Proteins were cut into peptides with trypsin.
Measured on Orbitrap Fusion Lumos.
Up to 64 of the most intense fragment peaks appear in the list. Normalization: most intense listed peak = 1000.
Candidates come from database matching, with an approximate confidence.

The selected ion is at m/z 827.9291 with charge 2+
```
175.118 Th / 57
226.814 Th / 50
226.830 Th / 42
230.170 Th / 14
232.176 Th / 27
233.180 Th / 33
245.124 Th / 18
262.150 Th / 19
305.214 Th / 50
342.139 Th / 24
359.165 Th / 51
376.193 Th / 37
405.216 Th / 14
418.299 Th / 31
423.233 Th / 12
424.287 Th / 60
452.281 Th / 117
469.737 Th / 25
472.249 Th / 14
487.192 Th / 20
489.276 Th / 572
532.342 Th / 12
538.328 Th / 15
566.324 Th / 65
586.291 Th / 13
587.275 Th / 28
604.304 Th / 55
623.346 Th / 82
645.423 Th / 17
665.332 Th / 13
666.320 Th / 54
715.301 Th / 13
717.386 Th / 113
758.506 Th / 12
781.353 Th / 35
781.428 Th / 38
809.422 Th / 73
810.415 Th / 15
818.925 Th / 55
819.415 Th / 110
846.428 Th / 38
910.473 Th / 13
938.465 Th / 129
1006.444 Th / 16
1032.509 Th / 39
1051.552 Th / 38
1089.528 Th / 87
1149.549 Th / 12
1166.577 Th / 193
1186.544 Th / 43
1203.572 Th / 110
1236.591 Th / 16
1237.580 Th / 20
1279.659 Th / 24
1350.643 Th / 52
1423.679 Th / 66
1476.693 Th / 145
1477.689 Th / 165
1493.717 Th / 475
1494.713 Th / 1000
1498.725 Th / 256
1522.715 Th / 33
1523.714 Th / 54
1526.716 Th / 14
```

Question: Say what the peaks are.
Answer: 175.118 -> y1, 262.150 -> y2, 376.193 -> y3, 489.276 -> y4, 604.304 -> y5, 717.386 -> y6, 846.428 -> y7, 1032.509 -> y8, 1089.528 -> y9, 1203.572 -> y10, 452.281 -> b1, 566.324 -> b2, 623.346 -> b3, 809.422 -> b4, 938.465 -> b5, 1051.552 -> b6, 1166.577 -> b7, 1279.659 -> b8, 245.124 -> y2-NH3, 359.165 -> y3-NH3, 472.249 -> y4-NH3, 586.291 -> y5-H2O, 587.275 -> y5-NH3, 1186.544 -> y10-NH3, 1149.549 -> b7-NH3, 424.287 -> a1, 538.328 -> a2, 781.428 -> a4, 910.473 -> a5, 818.925 -> precursor-H2O^2+, 819.415 -> precursor-NH3^2+, 487.192 -> internal NGWE, 305.214 -> intact tag

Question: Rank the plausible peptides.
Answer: [+304.2071]-FNGWELDINSR [secure]
Looks chimeric with: [+304.2071]-INLLDDNQFTR (2+, m/z 826.95): 423.233 -> y3, 532.342 -> b2, 645.423 -> b3, 665.332 -> y5, 758.506 -> b4